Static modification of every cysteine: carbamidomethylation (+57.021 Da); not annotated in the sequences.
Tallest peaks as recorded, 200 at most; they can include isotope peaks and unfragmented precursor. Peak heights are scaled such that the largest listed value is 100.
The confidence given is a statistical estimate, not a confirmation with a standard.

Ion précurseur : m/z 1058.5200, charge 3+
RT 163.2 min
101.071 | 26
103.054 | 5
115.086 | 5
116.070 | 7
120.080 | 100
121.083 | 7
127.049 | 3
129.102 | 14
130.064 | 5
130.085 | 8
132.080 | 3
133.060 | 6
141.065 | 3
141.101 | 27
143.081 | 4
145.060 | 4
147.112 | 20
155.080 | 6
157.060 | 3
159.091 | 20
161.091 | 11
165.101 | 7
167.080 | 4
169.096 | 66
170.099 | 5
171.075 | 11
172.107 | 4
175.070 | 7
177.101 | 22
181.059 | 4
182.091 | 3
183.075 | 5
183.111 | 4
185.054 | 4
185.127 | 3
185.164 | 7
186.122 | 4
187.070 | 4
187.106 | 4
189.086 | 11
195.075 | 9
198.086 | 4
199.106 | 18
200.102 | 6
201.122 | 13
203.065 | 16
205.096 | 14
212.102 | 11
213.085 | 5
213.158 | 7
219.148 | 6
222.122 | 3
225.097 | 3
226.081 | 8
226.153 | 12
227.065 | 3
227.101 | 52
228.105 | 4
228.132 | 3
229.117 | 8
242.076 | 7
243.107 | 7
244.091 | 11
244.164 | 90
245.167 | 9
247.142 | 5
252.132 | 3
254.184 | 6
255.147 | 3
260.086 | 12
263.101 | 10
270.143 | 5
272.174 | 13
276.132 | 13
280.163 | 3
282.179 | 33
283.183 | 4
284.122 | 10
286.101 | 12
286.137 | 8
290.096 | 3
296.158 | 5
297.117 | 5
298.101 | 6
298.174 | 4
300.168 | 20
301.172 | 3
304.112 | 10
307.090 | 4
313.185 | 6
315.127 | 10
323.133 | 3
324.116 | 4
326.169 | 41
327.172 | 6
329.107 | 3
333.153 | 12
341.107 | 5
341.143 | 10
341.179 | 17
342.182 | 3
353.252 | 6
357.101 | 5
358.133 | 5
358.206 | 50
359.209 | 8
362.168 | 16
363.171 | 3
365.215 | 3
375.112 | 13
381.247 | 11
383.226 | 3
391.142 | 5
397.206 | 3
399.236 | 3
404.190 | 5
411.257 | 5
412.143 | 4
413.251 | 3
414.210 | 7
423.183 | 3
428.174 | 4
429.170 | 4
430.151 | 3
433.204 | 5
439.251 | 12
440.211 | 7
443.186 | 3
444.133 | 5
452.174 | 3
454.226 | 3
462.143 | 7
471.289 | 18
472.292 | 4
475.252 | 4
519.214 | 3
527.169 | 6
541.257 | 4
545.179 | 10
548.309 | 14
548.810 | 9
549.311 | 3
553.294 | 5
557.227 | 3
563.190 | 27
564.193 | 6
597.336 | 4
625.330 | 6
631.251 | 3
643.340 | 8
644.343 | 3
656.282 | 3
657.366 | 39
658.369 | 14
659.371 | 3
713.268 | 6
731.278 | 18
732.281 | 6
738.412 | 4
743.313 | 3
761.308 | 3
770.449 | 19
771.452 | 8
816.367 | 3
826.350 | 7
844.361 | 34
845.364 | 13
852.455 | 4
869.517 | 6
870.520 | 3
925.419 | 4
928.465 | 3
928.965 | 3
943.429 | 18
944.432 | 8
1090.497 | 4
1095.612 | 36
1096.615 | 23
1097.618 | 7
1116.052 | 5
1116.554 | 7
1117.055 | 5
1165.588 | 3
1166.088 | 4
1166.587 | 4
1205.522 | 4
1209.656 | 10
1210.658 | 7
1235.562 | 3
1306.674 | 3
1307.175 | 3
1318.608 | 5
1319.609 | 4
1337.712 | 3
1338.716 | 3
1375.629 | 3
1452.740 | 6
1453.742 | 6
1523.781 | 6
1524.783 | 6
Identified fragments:
147.112 y1 +K
244.164 y2 +P
358.206 y3 +N
471.289 y4 +L
657.366 y5 +W
770.449 y6 +I
869.517 y7 +V
1095.612 y9 +PE
548.309 y9++
1209.656 y10 +N
1337.712 y11 +Q
1452.740 y12 +D
1523.781 y13 +A
928.465 y16++ +GFQ
1116.052 y19++ +FDI
1165.588 y20++ +V
189.086 b2 +TS
304.112 b3 +D
391.142 b4 +S
563.190 b6 +GD
731.278 b8 +PA
844.361 b9 +I
943.429 b10 +V
1090.497 b11 +F
1205.522 b12 +D
1318.608 b13 +I
1375.629 b14 +G
129.102 y1-H2O
130.085 y1-NH3
226.153 y2-H2O
341.179 y3-NH3
171.075 b2-H2O
286.101 b3-H2O
430.151 b5-H2O
545.179 b6-H2O
713.268 b8-H2O
826.350 b9-H2O
925.419 b10-H2O
161.091 a2
816.367 a9
127.049 SG-H2O internal
141.101 PA-CO internal
145.060 SG internal
169.096 PA internal
172.107 QA-CO internal
175.070 SD-CO internal
177.101 GF-CO internal
185.054 SD-H2O internal
185.127 AI internal
185.164 IV-CO internal
187.070 AD internal
199.106 PE-CO internal
200.102 QA internal
201.122 DI-CO internal
203.065 SD internal
205.096 GF internal
212.102 NP internal
213.085 DP internal
213.158 IV internal
219.148 VF-CO internal
227.101 PE internal
228.132 LN internal
229.117 DI internal
242.076 DSG-H2O internal
243.107 QN internal
244.091 DQ internal
247.142 VF internal
260.086 DSG internal
263.101 FD internal
272.174 IW-CO internal
276.132 FQ internal
282.179 PAI internal
284.122 DPA internal
286.137 DIG internal
290.096 SDS internal
300.168 IW internal
315.127 QAD internal
323.133 NPE-H2O internal
326.169 PEV internal
333.153 GFQ internal
341.143 NPE internal
358.133 DQN internal
362.168 VFD internal
375.112 DSGD internal
381.247 PAIV internal
397.206 DPAI internal
399.236 VIW internal
404.190 GFQA internal
413.251 IWL internal
414.210 WLN internal
429.170 ADQN internal
433.204 FDIG internal
439.251 PEVI internal
440.211 NPEV internal
443.186 QADQ internal
475.252 IVFD internal
625.330 PEVIW internal
643.340 PAIVFD internal
738.412 PEVIWL internal
101.071 immonium Q
120.080 immonium F
159.091 immonium W
121.083 immonium F iso1
170.099 PA internal iso1
228.105 PE internal iso1
245.167 y2 iso1
283.183 PAI internal iso1
301.172 IW internal iso1
327.172 PEV internal iso1
342.182 y3-NH3 iso1
359.209 y3 iso1
363.171 VFD internal iso1
472.292 y4 iso1
548.810 y9++ iso1
549.311 y9++ iso2
564.193 b6 iso1
644.343 PAIVFD internal iso1
658.369 y5 iso1
659.371 y5 iso2
732.281 b8 iso1
771.452 y6 iso1
845.364 b9 iso1
870.520 y7 iso1
928.965 y16++ iso1
944.432 b10 iso1
1096.615 y9 iso1
1097.618 y9 iso2
1116.554 y19++ iso1
1117.055 y19++ iso2
1166.088 y20++ iso1
1166.587 y20++ iso2
1210.658 y10 iso1
1319.609 b13 iso1
1338.716 y11 iso1
1453.742 y12 iso1
1524.783 y13 iso1
First choice: TSDSGDPAIVFDIGFQADQNPEVIWLNPK
Probability: 0.99
Mods: none
Molecular formula: C143H213N35O47
Intensity explained: 85%
Cleavages seen: 23 of 28
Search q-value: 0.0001
From protein: BMA-DIM-1 (bma-dim-1, A0A0K0J5A2)
Species: Brugia malayi
Order not shown by the fragments: T1-S2, G5-D6, P7-A8, F15-Q16, P21-E22

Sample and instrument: Organism of origin: Brugia malayi. The sample: material: whole worms; time: adult male; treatment: PNGase F deglycosylation in 18O water; extract: total tryptic peptides (no enrichment). The proteins underwent trypsin digestion. Mass spectrometer: Q Exactive.